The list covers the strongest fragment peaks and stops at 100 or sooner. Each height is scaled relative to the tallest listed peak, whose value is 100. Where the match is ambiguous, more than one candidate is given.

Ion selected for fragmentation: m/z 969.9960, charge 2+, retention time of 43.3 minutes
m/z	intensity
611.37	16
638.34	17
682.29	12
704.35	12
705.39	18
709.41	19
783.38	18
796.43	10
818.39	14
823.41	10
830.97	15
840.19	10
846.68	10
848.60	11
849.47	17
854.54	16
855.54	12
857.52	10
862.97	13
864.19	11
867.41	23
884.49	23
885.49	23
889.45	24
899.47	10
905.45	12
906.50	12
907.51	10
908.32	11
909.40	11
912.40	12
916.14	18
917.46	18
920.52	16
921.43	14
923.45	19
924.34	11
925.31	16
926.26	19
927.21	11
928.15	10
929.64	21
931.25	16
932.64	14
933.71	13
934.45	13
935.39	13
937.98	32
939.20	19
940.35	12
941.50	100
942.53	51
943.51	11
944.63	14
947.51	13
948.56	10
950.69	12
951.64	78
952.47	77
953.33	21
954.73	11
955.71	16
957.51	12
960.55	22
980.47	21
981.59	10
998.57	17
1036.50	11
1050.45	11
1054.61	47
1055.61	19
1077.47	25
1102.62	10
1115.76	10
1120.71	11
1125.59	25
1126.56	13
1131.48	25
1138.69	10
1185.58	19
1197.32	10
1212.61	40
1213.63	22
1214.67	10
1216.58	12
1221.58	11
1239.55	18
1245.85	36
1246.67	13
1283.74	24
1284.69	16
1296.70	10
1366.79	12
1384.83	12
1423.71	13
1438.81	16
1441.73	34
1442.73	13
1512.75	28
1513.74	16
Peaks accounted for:
m/z 611.37: y(5)
m/z 638.34: b(9)-H2O
m/z 682.29: y(6)
m/z 709.41: b(10)-H2O
m/z 783.38: y(7)
m/z 796.43: b(11)-H2O
m/z 867.41: b(12)-H2O or y(8)-NH3
m/z 884.49: y(8)
m/z 885.49: b(12)
m/z 923.45: y(9)-H2O
m/z 924.34: y(9)-H2O isotope
m/z 941.50: y(9)
m/z 942.53: y(9) isotope
m/z 998.57: b(13)
m/z 1054.61: y(10)
m/z 1125.59: y(11)
m/z 1126.56: y(11) isotope
m/z 1212.61: y(12)
m/z 1213.63: y(12) isotope
m/z 1283.74: y(13)
m/z 1284.69: y(13) isotope
m/z 1384.83: y(14)
m/z 1423.71: y(15)-H2O
m/z 1441.73: y(15)
m/z 1442.73: y(15) isotope
m/z 1512.75: y(16)
m/z 1513.74: y(16) isotope
Candidate: AAAGGVAGTASAIGTTATTYAR
Match confidence: 99%
Modified residues: none; Chemical formula: C81H135N25O30; Monoisotopic mass: 1937.9807 Da; Precursor mass error: -1.7 ppm; Matched intensity: 36%; Source protein: Uncharacterized protein (CHLRE_16g681400v5, A0A2K3CV21); Position in protein: 1369-1390; Species: Chlamydomonas reinhardtii; Observed mass: 1937.977 Da

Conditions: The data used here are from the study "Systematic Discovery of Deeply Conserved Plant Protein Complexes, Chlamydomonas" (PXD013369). Sample: Chlamydomonas reinhardtii. Sample conditions: run type: fraction series; material: whole cells; fraction: 50. Cleavage enzyme: trypsin. Fragmentation was done with CID. Fragment masses are of low resolution, good to about 0.5 m/z.